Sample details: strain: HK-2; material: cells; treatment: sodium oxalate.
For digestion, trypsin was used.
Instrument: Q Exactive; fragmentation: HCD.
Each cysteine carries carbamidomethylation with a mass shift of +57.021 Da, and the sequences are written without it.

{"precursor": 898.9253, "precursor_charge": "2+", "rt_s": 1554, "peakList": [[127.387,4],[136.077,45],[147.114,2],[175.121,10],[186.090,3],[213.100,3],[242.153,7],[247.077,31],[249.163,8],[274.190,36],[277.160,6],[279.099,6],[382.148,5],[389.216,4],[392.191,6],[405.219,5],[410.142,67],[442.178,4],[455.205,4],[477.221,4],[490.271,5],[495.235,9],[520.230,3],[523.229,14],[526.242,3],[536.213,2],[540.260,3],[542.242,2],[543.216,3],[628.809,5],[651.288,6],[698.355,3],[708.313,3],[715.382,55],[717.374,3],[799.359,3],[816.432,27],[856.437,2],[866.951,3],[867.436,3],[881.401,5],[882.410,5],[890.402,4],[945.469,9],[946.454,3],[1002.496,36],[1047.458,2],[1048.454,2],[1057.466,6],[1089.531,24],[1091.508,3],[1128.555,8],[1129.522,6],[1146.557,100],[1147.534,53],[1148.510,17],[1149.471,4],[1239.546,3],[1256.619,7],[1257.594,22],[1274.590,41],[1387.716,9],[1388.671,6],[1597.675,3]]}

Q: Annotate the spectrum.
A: y11 1146.557, b3 410.142, y6 715.382, Y immonium 136.077, y2 274.190, y9 1002.496, b2 247.077, y7 816.432, y10 1089.531, y12-NH3 1257.594, b4 523.229, y1 175.121, a4 495.235, y8 945.469, YL-CO internal 249.163, LQ internal 242.153, DY internal 279.099, YL internal 277.160, y11-NH3 1129.522, b5 651.288, y12-H2O^2 628.809, YLQ internal 405.219, y4 490.271, a3 382.148, p-NH3^2 890.402, y3 389.216, y6-NH3 698.355, b6 708.313, QG internal 186.090

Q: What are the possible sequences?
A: MDYLQGSGETPQTDVR, firm, 99%

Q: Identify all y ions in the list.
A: y1, y2, y3, y4, y6, y7, y8, y9, y10 and y11.

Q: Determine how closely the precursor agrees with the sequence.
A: The calculated m/z equals 898.9096; accordingly, the error equals +17.4 ppm.

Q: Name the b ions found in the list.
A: b2, b3, b4, b5 and b6.

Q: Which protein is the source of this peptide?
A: Neutral alpha-glucosidase AB (GANAB, Q14697), residues 339 to 354.